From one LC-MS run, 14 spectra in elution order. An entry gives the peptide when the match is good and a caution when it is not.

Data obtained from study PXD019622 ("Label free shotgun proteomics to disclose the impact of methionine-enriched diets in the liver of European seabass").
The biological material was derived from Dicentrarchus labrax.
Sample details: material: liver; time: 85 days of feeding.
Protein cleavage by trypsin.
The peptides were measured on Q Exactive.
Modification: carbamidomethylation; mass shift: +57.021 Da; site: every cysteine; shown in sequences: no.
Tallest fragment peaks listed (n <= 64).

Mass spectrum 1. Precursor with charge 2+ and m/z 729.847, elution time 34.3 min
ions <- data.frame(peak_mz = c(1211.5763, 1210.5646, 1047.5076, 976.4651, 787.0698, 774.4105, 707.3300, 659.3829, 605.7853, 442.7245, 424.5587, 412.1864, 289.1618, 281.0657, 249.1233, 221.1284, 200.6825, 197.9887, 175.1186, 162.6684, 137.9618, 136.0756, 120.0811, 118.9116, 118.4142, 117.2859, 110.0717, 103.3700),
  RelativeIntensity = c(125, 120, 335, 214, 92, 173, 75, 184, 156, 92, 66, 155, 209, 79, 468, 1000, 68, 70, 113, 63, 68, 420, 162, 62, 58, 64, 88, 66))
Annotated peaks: -
What it could be: no reliable match

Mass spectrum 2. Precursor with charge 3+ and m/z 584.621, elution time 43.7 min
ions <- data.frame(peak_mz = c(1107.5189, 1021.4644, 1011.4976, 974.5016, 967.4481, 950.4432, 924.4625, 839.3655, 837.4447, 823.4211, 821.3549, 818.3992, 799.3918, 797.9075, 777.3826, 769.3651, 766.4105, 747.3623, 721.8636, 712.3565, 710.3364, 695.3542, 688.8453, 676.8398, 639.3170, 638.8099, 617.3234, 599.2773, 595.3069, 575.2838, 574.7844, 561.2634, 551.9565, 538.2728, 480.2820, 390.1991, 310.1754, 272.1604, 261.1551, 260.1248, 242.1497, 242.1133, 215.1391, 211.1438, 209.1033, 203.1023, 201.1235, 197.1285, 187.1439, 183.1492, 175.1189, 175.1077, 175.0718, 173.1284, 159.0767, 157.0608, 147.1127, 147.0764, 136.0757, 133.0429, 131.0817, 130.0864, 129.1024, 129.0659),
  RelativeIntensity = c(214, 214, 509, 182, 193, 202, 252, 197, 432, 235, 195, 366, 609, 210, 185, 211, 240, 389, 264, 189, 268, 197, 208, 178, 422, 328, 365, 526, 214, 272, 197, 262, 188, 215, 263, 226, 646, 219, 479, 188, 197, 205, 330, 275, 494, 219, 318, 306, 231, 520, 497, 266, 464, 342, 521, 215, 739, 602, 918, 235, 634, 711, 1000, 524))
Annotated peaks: -
What it could be: no reliable match

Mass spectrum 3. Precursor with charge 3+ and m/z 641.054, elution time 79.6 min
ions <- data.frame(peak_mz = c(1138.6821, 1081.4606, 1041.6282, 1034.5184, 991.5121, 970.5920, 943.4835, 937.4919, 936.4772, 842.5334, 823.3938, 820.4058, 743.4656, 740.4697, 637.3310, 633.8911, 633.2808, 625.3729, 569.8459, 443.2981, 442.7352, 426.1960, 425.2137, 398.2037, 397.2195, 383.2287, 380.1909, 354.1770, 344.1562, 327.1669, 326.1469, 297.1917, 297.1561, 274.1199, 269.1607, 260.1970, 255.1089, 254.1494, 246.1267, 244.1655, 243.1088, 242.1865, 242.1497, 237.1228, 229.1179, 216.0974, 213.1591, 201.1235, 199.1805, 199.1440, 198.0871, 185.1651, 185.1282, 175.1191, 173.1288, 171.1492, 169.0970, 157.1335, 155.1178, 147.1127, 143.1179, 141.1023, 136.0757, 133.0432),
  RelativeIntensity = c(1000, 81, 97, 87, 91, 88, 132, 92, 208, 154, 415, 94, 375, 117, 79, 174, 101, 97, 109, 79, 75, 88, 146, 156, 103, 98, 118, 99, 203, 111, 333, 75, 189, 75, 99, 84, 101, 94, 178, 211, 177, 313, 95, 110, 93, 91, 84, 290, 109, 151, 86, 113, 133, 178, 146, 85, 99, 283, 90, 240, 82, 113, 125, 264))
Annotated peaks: -
What it could be: unassigned

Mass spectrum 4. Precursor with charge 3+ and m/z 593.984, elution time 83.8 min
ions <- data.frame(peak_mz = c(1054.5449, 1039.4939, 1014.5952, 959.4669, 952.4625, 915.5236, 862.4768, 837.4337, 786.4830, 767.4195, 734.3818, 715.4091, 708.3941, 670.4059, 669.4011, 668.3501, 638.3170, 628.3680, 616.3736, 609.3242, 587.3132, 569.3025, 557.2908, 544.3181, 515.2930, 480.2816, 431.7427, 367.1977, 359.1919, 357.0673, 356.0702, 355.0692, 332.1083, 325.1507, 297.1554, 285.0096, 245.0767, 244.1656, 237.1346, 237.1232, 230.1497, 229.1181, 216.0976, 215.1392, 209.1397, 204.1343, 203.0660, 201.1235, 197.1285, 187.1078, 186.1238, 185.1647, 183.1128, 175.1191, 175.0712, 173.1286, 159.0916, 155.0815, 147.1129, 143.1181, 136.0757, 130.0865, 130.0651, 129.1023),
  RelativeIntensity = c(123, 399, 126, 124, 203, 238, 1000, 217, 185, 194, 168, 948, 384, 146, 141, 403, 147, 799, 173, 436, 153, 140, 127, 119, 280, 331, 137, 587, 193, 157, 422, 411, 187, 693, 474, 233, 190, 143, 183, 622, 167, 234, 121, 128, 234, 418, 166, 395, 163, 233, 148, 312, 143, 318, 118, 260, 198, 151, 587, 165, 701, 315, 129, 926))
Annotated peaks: -
What it could be: no confident match

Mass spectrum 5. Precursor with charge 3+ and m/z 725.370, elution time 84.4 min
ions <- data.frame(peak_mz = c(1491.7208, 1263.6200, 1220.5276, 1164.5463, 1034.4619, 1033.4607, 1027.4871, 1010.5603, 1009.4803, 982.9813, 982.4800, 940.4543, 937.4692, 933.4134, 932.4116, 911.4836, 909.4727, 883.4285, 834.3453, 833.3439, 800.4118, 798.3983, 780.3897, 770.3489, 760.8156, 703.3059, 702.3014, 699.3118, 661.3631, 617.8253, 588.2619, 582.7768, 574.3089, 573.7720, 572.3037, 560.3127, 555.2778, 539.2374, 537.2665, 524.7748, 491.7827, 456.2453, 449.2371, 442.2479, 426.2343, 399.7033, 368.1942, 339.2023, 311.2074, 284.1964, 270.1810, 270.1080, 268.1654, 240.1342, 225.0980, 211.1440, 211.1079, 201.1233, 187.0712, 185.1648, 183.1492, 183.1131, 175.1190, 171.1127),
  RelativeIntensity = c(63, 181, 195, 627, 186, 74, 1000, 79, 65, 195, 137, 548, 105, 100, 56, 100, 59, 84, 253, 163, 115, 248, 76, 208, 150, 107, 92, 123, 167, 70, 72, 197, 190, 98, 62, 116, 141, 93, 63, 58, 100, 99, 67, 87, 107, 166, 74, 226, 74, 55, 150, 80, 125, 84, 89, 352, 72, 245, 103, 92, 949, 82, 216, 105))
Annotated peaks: -
What it could be: not identified

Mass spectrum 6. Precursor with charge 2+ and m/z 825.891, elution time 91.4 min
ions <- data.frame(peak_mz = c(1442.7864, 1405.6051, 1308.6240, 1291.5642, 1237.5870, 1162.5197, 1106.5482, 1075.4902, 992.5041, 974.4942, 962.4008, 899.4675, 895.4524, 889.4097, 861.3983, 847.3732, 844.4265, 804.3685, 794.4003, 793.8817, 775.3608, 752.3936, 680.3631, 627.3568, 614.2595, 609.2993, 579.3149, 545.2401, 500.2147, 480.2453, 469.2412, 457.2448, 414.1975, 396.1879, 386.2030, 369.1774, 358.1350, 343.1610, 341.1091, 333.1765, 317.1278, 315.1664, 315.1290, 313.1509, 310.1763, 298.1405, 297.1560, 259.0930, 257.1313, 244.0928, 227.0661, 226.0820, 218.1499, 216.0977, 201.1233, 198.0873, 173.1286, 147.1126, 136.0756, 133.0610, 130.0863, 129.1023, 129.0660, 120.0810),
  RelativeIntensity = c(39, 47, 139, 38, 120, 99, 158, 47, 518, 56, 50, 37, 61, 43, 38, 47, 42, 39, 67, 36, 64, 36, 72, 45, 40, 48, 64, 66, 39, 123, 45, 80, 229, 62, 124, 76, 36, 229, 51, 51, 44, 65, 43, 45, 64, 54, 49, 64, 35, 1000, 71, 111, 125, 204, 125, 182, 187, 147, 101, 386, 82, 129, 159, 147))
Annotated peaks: -
What it could be: unknown

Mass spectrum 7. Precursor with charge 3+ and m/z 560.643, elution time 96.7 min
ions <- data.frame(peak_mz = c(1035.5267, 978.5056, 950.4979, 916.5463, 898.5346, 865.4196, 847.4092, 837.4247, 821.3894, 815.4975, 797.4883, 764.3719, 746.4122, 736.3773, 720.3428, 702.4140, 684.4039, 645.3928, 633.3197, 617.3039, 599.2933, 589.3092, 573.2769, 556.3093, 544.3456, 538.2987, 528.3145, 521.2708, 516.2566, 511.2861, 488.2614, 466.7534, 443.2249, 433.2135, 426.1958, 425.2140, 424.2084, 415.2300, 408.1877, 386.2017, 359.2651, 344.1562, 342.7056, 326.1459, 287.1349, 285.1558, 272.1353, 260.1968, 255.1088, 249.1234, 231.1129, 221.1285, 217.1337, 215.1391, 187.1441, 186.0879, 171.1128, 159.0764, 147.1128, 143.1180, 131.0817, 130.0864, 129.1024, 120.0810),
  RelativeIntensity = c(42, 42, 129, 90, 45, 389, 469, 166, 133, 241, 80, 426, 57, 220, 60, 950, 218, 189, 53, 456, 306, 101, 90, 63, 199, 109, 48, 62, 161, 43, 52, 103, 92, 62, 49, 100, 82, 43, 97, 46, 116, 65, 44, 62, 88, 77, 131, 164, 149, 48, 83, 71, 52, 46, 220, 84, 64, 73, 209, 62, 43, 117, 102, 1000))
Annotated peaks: -
What it could be: unknown

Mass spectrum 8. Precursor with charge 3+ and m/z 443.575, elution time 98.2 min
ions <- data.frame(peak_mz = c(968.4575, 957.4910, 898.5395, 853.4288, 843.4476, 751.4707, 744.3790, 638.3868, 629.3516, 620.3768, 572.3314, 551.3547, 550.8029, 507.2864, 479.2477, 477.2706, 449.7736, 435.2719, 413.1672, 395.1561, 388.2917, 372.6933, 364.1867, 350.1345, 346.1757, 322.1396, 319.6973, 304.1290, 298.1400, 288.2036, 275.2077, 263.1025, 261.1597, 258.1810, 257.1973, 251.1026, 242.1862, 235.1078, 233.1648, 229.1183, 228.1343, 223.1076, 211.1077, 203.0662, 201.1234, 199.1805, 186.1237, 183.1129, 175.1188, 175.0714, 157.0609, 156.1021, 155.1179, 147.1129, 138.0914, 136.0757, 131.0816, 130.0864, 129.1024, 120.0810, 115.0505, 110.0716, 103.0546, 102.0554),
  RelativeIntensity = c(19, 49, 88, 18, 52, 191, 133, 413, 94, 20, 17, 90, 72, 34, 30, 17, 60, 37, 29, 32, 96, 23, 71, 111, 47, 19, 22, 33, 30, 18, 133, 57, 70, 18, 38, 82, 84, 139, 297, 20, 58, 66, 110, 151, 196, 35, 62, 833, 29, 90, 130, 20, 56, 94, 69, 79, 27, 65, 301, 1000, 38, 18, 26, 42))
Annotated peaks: -
What it could be: none found

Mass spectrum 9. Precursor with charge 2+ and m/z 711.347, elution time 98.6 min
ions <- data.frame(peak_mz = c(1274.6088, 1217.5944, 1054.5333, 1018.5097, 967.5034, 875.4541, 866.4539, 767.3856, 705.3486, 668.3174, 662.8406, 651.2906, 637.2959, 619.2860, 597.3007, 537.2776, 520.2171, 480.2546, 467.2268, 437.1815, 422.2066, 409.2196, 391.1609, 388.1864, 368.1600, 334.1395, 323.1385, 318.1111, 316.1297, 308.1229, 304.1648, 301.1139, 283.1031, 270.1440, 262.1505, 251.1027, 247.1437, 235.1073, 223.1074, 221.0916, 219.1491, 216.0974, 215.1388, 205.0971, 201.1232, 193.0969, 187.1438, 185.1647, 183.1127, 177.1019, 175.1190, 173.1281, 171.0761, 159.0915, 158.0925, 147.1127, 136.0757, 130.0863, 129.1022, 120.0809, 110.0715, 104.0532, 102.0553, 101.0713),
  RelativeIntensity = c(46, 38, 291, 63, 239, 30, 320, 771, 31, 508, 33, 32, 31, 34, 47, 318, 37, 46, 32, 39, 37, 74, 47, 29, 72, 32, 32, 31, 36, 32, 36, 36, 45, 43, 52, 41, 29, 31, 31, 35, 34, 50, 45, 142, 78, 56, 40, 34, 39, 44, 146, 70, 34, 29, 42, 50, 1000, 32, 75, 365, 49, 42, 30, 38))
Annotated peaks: -
What it could be: not identified

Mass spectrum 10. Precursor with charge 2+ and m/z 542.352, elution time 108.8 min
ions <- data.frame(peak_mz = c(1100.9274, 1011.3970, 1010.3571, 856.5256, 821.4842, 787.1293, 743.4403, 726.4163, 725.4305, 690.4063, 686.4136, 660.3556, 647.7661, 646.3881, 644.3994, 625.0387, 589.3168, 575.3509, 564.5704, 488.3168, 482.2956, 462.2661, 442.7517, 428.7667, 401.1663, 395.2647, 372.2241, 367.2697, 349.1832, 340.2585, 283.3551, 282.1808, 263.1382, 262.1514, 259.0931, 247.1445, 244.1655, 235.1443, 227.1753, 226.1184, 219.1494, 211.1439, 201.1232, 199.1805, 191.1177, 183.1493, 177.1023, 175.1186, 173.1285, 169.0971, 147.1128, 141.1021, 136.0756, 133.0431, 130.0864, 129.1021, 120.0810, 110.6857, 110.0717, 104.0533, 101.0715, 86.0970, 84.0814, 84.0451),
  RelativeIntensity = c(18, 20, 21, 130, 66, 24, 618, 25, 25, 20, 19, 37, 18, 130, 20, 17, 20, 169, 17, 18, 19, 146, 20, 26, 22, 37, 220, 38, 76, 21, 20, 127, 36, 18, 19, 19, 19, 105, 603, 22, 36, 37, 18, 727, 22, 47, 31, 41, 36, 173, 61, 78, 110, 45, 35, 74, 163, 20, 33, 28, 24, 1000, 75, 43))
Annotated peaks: -
What it could be: no reliable match

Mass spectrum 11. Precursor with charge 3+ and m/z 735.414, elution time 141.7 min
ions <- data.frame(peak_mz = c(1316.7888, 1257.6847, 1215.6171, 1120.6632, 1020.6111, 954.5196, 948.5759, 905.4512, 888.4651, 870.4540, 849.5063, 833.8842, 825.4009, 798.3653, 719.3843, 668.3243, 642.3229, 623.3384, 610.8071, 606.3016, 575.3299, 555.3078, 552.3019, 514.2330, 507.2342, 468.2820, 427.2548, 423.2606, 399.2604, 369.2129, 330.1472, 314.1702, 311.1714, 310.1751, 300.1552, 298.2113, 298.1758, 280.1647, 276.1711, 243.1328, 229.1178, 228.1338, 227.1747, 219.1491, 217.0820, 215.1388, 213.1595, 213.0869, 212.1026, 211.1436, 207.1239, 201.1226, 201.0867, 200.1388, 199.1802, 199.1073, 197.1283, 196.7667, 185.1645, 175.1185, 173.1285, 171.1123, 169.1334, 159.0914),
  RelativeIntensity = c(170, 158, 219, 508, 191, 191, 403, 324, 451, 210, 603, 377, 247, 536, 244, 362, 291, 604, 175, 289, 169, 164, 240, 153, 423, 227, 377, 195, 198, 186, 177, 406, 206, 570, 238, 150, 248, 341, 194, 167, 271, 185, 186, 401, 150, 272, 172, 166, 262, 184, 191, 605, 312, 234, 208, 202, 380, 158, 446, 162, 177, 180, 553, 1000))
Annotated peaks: -
What it could be: unknown

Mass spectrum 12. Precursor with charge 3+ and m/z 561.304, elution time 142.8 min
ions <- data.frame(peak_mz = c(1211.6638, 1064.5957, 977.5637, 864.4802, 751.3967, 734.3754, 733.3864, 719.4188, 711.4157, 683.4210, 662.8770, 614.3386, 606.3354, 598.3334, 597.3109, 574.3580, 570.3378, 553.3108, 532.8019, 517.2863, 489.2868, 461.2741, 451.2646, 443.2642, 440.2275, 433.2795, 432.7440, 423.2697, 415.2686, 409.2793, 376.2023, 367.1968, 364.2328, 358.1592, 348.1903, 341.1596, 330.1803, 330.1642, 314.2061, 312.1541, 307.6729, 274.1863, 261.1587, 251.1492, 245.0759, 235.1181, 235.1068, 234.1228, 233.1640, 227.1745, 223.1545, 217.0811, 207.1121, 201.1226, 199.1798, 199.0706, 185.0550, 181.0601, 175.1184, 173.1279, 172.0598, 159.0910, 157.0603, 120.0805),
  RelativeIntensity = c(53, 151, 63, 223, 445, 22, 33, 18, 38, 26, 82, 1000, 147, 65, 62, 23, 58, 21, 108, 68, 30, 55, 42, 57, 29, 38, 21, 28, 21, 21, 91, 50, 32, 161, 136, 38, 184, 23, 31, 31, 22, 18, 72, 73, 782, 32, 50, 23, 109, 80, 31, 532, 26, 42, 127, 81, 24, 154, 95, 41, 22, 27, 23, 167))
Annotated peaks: -
What it could be: unidentified

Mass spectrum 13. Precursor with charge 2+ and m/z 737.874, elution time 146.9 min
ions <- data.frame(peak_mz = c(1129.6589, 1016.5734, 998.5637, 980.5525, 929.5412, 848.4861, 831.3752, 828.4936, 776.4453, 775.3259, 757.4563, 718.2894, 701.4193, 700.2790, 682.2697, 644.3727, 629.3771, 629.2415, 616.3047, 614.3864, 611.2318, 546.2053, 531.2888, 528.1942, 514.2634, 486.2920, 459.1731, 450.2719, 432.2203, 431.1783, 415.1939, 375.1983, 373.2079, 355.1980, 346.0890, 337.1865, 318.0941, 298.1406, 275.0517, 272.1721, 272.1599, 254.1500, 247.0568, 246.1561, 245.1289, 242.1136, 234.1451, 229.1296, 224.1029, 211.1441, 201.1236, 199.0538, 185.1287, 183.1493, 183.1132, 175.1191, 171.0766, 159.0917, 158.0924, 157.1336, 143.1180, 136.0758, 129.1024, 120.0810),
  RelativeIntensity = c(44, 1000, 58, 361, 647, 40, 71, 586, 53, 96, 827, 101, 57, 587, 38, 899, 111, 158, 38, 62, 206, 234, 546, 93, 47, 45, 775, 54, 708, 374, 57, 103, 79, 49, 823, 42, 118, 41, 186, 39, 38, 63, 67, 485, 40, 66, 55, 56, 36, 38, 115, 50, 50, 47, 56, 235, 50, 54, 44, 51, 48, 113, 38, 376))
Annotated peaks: -
What it could be: unidentified

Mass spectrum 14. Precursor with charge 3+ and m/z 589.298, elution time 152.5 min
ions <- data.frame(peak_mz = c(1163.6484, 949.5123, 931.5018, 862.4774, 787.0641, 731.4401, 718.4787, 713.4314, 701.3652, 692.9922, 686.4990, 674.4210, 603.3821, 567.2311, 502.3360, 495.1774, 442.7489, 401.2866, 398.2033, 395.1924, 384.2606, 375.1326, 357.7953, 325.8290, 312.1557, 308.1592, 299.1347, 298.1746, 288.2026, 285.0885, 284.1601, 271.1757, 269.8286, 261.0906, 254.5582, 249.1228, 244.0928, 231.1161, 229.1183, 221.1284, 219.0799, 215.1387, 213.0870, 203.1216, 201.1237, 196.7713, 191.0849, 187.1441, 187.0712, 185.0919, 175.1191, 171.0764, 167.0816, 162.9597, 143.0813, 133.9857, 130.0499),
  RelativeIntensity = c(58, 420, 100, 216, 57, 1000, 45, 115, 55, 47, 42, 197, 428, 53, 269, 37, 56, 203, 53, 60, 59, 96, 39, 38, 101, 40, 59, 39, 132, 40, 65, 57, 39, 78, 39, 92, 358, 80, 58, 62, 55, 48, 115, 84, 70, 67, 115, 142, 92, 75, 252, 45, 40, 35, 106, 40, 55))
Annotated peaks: -
What it could be: no peptide assigned